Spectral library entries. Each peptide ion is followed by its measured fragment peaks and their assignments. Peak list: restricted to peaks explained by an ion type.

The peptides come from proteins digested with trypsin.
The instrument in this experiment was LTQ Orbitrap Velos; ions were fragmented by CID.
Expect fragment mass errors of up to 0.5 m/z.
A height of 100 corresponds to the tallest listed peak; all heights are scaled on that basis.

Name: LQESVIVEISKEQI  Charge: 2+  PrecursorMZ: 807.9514
	371.06	12.6 b3
	517.26	26.5 y4
	539.31	10.9 b5-H2O
	557.28	13.9 b5
	586.26	12.6 y5-H2O
	604.28	42.0 y5
	652.35	9.5 b6-H2O
	670.31	15.6 b6
	678.36	24.7 b12^2+ or y12-H2O^2+
	699.35	7.3 y6-H2O
	700.33	9.8 y6-NH3
	717.38	25.2 y6
	742.41	100.0 b13^2+ or y13-H2O^2+
	751.41	22.0 b7-H2O or y13^2+
	769.35	17.2 b7
	799.02	6.9 precursor-H2O^2+
	828.39	8.3 y7-H2O
	846.38	35.7 y7
	880.44	8.3 b8-H2O
	898.41	16.0 b8
	927.48	13.9 y8-H2O
	945.45	38.5 y8
	993.56	12.7 b9-H2O
	1011.45	30.5 b9
	1058.54	42.0 y9
	1059.56	7.2 y9 isotope
	1080.47	13.1 b10-H2O
	1098.48	30.6 b10
	1226.53	20.0 b11
	1355.67	37.3 b12
	1373.69	9.4 y12
Reliability: secure, 99%